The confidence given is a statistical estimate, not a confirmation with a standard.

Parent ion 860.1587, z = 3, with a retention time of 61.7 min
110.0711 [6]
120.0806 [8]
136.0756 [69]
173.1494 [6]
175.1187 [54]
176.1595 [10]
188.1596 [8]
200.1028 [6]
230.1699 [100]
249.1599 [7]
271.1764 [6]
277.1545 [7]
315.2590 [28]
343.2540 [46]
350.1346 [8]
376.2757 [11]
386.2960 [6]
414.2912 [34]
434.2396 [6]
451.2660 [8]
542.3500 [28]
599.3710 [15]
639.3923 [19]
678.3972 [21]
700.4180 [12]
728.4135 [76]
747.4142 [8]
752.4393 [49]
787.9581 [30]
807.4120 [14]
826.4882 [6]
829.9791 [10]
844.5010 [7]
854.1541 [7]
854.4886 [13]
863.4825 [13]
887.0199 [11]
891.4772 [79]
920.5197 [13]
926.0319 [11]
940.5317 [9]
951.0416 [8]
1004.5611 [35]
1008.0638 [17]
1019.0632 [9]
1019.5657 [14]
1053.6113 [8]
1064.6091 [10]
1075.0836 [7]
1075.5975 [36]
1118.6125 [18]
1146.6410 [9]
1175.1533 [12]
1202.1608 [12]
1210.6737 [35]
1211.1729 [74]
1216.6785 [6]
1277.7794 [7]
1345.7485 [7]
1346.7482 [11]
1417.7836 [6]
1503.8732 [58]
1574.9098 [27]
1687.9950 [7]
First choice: (tmt)-LAQGEYIAPEK(tmt)IENIYLR (firm)
Elemental formula: C113[13C]8H194N26[15N]2O33
Calculated mass: 2577.4572 Da
Precursor mass error: -1.1 ppm
Backbone bonds with an ion: 14 of 17
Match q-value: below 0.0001
Protein match: Long-chain-fatty-acid--CoA ligase 1 (Acsl1, P41216)
Species: Mus musculus
Measured neutral mass: 2577.454 Da
Residues the ladder does not order: P9-E10, I12-E13, Y16-L17
Identified fragments:
110.0711 [6] n/a
120.0806 [8] n/a
136.0756 [69] Y immonium
173.1494 [6] n/a
175.1187 [54] y1
176.1595 [10] n/a
188.1596 [8] n/a
200.1028 [6] int. AQ
230.1699 [100] cleaved tag
249.1599 [7] int. YI-CO
271.1764 [6] y2-NH3
277.1545 [7] int. YI
315.2590 [28] a1
343.2540 [46] b1
350.1346 [8] int. GEY
376.2757 [11] n/a
386.2960 [6] a2
414.2912 [34] b2
434.2396 [6] y3-NH3
451.2660 [8] y3
542.3500 [28] b3
599.3710 [15] b4
639.3923 [19] y8(2+)
678.3972 [21] y5
700.4180 [12] a5
728.4135 [76] b5
747.4142 [8] n/a
752.4393 [49] y10(2+)
787.9581 [30] y11(2+)
807.4120 [14] n/a
826.4882 [6] int. PEK(tmt)IE
829.9791 [10] b11(2+)
844.5010 [7] y12(2+)
854.1541 [7] precursor-H2O(3+)
854.4886 [13] precursor-NH3(3+)
863.4825 [13] a6
887.0199 [11] n/a
891.4772 [79] b6
920.5197 [13] y7
926.0319 [11] y13(2+)
940.5317 [9] int. PEK(tmt)IEN
951.0416 [8] b13(2+)
1004.5611 [35] b7
1008.0638 [17] b14(2+)
1019.0632 [9] y15(2+)
1019.5657 [14] y15(2+) isotope
1053.6113 [8] n/a
1064.6091 [10] b15(2+)
1075.0836 [7] n/a
1075.5975 [36] b8
1118.6125 [18] y17(2+)
1146.6410 [9] n/a
1175.1533 [12] n/a
1202.1608 [12] n/a
1210.6737 [35] n/a
1211.1729 [74] n/a
1216.6785 [6] n/a
1277.7794 [7] y8
1345.7485 [7] n/a
1346.7482 [11] n/a
1417.7836 [6] n/a
1503.8732 [58] y10
1574.9098 [27] y11
1687.9950 [7] y12

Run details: Derived from Mus musculus. Conditions of this sample: strain: C57BL/6N; sex: male and female mixed in TMT set. The protein sample was treated with trypsin for digestion. Instrument = Orbitrap Exploris 240; fragmentation = HCD.